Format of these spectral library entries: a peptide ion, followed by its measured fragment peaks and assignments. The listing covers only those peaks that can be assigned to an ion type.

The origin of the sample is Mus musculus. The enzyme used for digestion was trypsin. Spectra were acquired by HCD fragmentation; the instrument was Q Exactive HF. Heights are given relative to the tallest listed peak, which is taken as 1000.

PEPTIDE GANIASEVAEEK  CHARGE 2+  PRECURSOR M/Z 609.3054
101.072	129 (a2)
102.056	135 (immonium E)
129.066	228 (b2)
129.102	135 (y1-H2O)
147.113	185 (y1)
226.082	163 (b3-NH3)
243.109	629 (b3)
276.155	99 (y2)
300.156	126 (EVA internal)
328.198	223 (a4)
356.194	116 (b4)
387.188	108 (y3-H2O)
476.236	177 (y4)
575.305	139 (y5)
791.378	550 (y7)
862.417	1000 (y8)
975.494	140 (y9)
Chance of being right: 0.99

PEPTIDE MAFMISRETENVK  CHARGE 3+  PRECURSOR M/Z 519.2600
104.053	1000 (immonium M)
120.081	693 (immonium F)
129.102	523 (y1-H2O)
130.086	418 (y1-NH3)
147.113	604 (y1)
175.090	673 (a2)
203.085	325 (b2)
246.181	125 (y2)
350.154	120 (b3)
538.291	255 (y9++)
603.812	329 (y10++)
677.346	605 (y11++)
712.864	502 (y12++)
Chance of being right: 0.99